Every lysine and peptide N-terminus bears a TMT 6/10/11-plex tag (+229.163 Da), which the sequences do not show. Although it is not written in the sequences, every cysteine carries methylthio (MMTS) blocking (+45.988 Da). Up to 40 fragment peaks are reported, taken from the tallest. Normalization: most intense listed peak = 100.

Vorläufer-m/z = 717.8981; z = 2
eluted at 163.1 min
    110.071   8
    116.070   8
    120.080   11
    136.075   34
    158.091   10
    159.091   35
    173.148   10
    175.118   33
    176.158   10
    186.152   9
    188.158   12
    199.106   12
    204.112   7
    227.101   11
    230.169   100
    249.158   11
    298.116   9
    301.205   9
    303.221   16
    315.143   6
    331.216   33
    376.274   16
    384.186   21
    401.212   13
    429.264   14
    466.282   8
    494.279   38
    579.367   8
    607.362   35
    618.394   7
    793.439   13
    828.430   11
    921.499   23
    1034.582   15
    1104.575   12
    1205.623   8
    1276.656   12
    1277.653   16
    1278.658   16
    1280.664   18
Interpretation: TYIWQIPER (0.99)
Calculated monoisotopic mass: 1433.7870 Da | Matched intensity: 70% | Bonds covered: 7 of 8 | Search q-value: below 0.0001
Peak identities:
230.17  tag ion
494.28  b2
159.09  Imm-W
607.36  b3
136.08  Imm-Y
175.12  y1
331.22  b1
921.50  b5
384.19  y3-17
303.22  a1
1034.58  b6
401.21  y3
793.44  b4
1104.58  y8
199.11  PE-28 internal
227.10  PE internal
828.43  y6
158.09  y1-17
466.28  a2
579.37  a3
315.14  WQ internal

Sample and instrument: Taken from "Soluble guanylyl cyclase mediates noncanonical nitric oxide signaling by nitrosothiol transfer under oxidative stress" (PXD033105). Species in the dataset: Mus musculus and Rattus norvegicus. Proteins were subjected to digestion with trypsin. The mass spectrometer was Q Exactive HF.